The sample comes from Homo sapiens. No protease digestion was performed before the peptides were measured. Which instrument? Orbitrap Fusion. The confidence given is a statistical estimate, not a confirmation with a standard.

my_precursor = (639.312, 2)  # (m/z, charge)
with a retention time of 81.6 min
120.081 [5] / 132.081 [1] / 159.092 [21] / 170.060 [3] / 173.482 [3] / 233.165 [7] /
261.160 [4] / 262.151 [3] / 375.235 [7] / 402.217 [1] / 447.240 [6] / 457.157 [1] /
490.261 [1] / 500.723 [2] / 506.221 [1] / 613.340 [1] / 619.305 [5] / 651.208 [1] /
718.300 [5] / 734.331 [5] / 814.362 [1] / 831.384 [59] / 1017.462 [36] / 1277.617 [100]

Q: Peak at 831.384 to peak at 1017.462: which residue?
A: Gap: 186.078 | Match: tryptophan (W) | Residue mass: 186.079

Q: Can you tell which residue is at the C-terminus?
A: That is leucine or isoleucine (L/I).

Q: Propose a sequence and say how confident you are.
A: FLWPDEDSRL
Conf.: 0.99

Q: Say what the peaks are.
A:
* 120.081 = F immonium
* 159.092 = W immonium
* 233.165 = a2
* 261.160 = b2
* 375.235 = y3
* 447.240 = b3
* 457.157 = int(PDED)
* 490.261 = y4
* 500.723 = y8-17^2+
* 619.305 = y5
* 734.331 = y6
* 814.362 = y7-17
* 831.384 = y7
* 1017.462 = y8
* 1277.617 = p

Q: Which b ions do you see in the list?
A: b2 and b3.